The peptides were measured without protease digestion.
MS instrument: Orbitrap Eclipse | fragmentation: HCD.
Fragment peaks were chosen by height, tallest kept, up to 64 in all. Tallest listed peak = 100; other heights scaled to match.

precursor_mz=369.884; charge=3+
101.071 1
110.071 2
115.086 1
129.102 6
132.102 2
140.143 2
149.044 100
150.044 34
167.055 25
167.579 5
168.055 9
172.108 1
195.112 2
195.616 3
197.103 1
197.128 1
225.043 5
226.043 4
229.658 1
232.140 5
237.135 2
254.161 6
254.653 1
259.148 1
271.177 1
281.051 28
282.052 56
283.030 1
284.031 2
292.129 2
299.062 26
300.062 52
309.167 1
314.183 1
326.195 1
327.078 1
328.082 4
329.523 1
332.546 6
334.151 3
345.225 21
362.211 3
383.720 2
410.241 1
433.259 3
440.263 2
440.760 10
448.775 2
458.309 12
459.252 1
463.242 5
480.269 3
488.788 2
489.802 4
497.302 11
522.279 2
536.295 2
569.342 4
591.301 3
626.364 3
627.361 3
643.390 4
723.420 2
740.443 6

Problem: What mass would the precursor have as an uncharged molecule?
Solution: The value is 1106.630 Da, the product of (m/z − 1.00728) and 3.

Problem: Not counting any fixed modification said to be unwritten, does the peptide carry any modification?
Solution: No, none to report.

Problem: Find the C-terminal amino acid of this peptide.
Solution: Leucine or isoleucine (L/I)

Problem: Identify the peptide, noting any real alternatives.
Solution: NPRPGQLGRL, probability 0.99

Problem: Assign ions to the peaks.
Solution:
101.071 imm Q
132.102 y1
229.658 y4^2+
271.177 y2-17
345.225 y3
362.211 y7-17^2+
440.263 y8-17^2+
448.775 y8^2+
458.309 y4
488.788 y9-17^2+
497.302 y9^2+
522.279 b5
569.342 y5-17
626.364 y6-17
643.390 y6
723.420 y7-17
740.443 y7

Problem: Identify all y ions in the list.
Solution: y1, y3, y4, y6, y7, y8 and y9.

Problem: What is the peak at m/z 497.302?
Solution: m/z 497.302 is identified as y9^2+, representing the last 9 residues (PRPGQLGRL), charge 2+.